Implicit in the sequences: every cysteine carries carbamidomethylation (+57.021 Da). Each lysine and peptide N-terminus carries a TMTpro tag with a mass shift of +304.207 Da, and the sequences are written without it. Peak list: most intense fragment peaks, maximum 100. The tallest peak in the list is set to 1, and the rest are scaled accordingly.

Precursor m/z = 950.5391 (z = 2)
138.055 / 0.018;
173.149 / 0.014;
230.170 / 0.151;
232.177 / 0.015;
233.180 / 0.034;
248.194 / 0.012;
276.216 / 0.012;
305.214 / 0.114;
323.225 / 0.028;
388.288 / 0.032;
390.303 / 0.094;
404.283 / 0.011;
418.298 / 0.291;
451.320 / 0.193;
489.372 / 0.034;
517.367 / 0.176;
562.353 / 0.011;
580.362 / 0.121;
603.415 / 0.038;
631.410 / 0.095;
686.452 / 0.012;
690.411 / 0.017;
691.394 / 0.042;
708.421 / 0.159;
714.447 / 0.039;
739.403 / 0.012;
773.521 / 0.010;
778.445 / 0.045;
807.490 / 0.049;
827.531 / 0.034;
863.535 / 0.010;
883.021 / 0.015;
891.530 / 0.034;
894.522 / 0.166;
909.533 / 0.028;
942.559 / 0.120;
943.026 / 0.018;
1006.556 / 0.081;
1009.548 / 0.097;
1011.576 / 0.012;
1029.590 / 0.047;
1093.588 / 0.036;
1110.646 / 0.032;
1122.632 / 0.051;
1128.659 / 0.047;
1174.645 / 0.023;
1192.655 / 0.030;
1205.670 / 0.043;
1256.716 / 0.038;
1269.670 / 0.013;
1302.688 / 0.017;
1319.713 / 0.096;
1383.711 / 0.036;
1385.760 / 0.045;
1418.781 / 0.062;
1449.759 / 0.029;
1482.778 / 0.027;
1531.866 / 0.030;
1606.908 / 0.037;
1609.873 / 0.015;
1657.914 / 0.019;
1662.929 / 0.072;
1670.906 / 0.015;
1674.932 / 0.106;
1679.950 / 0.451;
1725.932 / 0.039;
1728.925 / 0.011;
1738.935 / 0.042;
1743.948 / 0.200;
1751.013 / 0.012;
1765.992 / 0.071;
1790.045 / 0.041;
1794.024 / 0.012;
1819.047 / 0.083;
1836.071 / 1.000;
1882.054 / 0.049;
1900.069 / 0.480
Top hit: LVNM[Oxidation]LDSVQEK (confidence 0.99)
Mods: oxidation on M4
Molecular formula: C70[13C]14H144N16[15N]4O26S
Calculated monoisotopic mass: 1899.0632 Da
Precursor mass error: +0.2 ppm
Cleavages seen: 10 of 10
Taxon: Python bivittatus
Peak assignments:
1900.069: prec
418.298: b1
451.320: y1
517.367: b2
894.522: y5
708.421: y3
580.362: y2
942.559: b6-CH4SO
305.214: tag ion
1009.548: y6
1319.713: y9-CH4SO
631.410: b3
390.303: a1
1006.556: b6
1418.781: y10-CH4SO
1122.632: y7
807.490: y4
1128.659: b8-CH4SO
1029.590: b7-CH4SO
778.445: b4
1385.760: b10-CH4SO
1205.670: y8-CH4SO
691.394: y3-NH3
714.447: b4-CH4SO
1256.716: b9-CH4SO
603.415: a3
1383.711: y9
1093.588: b7
489.372: a2
891.530: b5
827.531: b5-CH4SO
1192.655: b8
1449.759: b10
1482.778: y10
1174.645: b8-H2O
690.411: y3-H2O
1269.670: y8
562.353: y2-H2O
863.535: a5

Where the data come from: Sample origin: Python bivittatus. Experimental condition: material: heart ventricle tissue; mixed: pooled feeding timepoints (TMT multiplex). The proteins underwent trypsin digestion. Spectrometer: Q Exactive HF-X. These are deconvoluted peaks, so an ion of higher charge, the precursor included, can appear at its 1+ m/z.